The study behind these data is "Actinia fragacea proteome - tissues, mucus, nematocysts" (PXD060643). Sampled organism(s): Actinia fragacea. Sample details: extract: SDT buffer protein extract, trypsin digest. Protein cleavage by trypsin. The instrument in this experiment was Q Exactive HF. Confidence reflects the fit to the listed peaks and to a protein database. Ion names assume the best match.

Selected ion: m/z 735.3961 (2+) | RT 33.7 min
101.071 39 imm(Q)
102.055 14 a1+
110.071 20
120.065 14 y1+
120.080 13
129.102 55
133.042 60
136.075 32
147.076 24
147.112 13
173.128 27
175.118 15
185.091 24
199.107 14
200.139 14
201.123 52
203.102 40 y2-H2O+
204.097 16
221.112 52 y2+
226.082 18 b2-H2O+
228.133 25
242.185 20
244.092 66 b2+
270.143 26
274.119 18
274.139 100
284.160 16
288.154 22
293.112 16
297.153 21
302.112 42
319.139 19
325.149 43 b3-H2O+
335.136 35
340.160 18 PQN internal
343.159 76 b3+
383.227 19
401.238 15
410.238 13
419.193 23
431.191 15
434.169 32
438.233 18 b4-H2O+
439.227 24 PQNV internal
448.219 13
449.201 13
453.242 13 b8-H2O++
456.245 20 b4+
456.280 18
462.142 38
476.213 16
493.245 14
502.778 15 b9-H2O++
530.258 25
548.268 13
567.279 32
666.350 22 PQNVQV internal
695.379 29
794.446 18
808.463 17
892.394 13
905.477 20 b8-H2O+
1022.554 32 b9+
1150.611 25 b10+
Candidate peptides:
- ENVLKPQNVQVTT | highly likely
Mods: none
Calculated monoisotopic mass: 1468.7886 Da
Matched intensity: 34%
Bonds covered: 7 of 12
Peptide ends: one end was not made by the enzyme
Order not fixed by the main ion series: E1-N2, K5-V9